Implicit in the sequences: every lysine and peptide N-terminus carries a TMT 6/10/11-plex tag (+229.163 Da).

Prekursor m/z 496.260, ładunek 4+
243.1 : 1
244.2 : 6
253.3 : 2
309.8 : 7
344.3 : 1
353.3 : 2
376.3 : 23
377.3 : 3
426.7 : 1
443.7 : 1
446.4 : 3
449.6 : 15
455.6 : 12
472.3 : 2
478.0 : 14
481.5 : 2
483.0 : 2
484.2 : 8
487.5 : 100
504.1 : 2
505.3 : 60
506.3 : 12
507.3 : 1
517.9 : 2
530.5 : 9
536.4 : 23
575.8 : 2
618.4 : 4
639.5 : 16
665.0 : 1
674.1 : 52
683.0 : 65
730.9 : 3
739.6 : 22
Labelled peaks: 253.3 (y(2)++) | 309.8 (y(3)++) | 353.3 (y(4)++) | 376.3 (y(1)) | 377.3 (y(1) iso1) | 472.3 (a(2)) | 505.3 (y(2)) | 506.3 (y(2) iso1) | 530.5 (y(7)-H2O++) | 618.4 (y(3)) | 639.5 (b(8)++) | 683.0 (b(9)++) | 739.6 (b(10)++)
Leading candidate: NREEFEDQSLEK (confidence 98%)
Chemical formula: C79[13C]8H138N20[15N]2O30
Calculated monoisotopic mass: 1981.0158 Da
Intensity explained: 47%
Protein match: Nucleosome-remodeling factor subunit BPTF (BPTF, Q12830)
Residues: 593-604
Measured neutral mass: 1981.011 Da

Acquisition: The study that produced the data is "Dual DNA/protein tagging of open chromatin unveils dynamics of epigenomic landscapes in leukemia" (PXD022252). Biological source: Homo sapiens. Recorded for this sample: material: nuclear lysate; extract: streptavidin enrichment of biotin-tagged chromatin proteins. Proteins were subjected to digestion with trypsin. The measurements used LTQ Orbitrap as the mass spectrometer and CID for fragmentation. Fragment masses are of low resolution, good to about 0.5 m/z.